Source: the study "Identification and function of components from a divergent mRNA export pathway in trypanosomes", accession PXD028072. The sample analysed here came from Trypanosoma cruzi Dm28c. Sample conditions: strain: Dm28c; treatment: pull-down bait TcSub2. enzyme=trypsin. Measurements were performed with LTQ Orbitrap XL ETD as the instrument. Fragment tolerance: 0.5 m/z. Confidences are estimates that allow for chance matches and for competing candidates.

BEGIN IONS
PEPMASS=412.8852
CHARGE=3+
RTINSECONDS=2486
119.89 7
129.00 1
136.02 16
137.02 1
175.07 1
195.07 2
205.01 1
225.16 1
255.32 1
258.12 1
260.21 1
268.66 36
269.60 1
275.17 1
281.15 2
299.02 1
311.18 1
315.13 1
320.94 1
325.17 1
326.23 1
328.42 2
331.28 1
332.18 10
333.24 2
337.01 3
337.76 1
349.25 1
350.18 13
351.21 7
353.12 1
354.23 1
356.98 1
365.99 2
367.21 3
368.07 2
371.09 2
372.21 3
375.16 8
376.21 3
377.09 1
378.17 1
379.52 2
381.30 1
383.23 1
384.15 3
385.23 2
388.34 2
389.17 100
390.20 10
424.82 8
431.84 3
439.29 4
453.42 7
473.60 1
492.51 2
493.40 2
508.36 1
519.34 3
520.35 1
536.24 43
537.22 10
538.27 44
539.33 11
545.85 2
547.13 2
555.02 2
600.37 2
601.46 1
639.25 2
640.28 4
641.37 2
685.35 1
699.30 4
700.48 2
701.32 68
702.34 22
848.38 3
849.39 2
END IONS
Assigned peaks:
332.18  y_3 +GQK
389.17  y_4 +G
195.07  y_4++
536.24  y_5 +F
268.66  y_5++
699.30  y_6 +Y
350.18  y_6++
431.84  y_7++ +Y
375.16  b_3 +KFV
538.27  b_4 +Y
701.32  b_5 +Y
848.38  b_6 +F
424.82  b_6++
453.42  b_7++ +G
372.21  y_4-NH3
136.02  imm. Y
376.21  b_3 13C
390.20  y_4 13C
537.22  y_5 13C
539.33  b_4 13C
700.48  y_6 13C
702.34  b_5 13C
849.39  b_6 13C
Hits:
- KFVYYFGGQK (0.99)
Modified residues: none | Chemical formula: C62H85N13O14 | Calculated mass: 1235.6339 Da | Error: -0.1 ppm | Backbone bonds with an ion: 5 of 9 | Protein: pyruvate, phosphate dikinase (TCDM_00696, V5BBD4) | Residues: 5-14